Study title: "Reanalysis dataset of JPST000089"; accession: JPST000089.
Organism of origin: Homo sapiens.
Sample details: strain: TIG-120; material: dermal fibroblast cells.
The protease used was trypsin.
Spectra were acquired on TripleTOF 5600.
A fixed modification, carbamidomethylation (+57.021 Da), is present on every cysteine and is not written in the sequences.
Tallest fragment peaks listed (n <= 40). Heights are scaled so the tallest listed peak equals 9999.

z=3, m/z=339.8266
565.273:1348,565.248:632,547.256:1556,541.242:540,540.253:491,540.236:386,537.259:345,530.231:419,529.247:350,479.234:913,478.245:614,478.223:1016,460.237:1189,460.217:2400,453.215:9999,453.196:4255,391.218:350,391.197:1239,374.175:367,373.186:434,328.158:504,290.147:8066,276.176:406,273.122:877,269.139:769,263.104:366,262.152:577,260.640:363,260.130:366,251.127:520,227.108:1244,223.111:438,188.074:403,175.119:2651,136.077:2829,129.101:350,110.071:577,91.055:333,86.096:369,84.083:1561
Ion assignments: y1 +R 175.119, y2 +D 290.147, y3 +Y 453.215, y3++ 227.108, y4 +S 540.236, b2 +KF 276.176, b3 +D 391.197, b4 +S 478.223, y2-NH3 273.122, b3-H2O 373.186, b3-NH3 374.175, b4-H2O 460.217, b5-H2O 547.256, int. FD 263.104, Imm-Y 136.077
Call: KFDSSYDR, probability 99%
Formula: C44H64N12O16
Matched intensity: 65%
Backbone bonds with an ion: 6 of 7